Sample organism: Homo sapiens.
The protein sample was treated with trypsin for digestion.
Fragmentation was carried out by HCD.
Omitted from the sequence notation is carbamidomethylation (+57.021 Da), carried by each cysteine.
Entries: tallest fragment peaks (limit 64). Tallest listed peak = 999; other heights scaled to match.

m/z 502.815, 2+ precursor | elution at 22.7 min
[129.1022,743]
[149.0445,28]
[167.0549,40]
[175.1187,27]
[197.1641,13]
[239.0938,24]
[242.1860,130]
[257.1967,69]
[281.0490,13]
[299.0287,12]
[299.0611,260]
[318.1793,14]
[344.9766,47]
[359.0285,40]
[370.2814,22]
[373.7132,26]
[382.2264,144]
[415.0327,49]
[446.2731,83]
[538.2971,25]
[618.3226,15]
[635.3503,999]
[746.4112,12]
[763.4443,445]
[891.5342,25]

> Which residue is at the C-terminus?
R (arginine).

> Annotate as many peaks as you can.
635.35 [y5]; 763.44 [y6]; 382.23 [y6^2]; 242.19 [b2]; 446.27 [y7^2]; 257.20 [KK internal]; 175.12 [y1]; 373.71 [y6-NH3^2]; 891.53 [y7]; 538.30 [y4]; 370.28 [b3]; 618.32 [y5-NH3]; 318.18 [y5^2]; 746.41 [y6-NH3]

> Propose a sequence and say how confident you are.
  IKKPLSYR	very strong, 99%

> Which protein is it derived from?
Protein Wnt-7a (WNT7A, O00755), residues 254 to 261.

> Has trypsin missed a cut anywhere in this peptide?
Missed after K2; count 1.

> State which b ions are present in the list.
b2 and b3.